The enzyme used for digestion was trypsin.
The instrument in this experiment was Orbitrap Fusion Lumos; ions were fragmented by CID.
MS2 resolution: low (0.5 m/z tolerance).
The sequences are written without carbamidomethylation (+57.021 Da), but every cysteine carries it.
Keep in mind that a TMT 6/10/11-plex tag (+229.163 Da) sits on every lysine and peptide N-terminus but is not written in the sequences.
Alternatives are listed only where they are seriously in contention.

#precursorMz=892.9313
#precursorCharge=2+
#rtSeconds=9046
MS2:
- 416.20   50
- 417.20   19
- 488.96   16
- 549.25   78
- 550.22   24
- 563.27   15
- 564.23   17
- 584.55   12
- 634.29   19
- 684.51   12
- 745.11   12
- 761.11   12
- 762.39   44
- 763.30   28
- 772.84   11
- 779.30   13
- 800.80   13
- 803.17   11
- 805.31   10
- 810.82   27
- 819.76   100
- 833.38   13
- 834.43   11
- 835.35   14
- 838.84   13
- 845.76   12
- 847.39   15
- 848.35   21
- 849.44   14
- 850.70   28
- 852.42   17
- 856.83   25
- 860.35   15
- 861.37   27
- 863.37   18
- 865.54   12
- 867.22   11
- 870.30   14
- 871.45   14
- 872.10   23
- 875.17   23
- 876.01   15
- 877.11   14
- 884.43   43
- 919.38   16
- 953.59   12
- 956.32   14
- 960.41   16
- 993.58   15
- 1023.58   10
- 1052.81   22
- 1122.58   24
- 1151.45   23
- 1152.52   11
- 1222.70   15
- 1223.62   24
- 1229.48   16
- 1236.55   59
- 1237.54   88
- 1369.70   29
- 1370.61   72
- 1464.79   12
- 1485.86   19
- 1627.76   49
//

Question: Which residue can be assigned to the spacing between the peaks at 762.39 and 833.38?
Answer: The residue matching the gap of 70.99 is alanine (A), residue mass 71.04.

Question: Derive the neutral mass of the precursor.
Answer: By the relation M = (m/z − 1.00728) × 2, M is 1783.848 Da.

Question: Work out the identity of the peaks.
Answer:
y5 549.25
y9 1023.58
y10 1151.45
y12 1369.70
b2 416.20
b3 563.27
b4 634.29
b5 762.39
b6 833.38
b7 993.58
b9 1236.55
b2 isotope 417.20
y5 isotope 550.22
b5 isotope 763.30
y10 isotope 1152.52

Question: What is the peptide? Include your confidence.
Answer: ADFAQACQDAGVRF
Confidence in the match: 0.99

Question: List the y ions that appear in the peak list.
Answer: y5, y9, y10 and y12.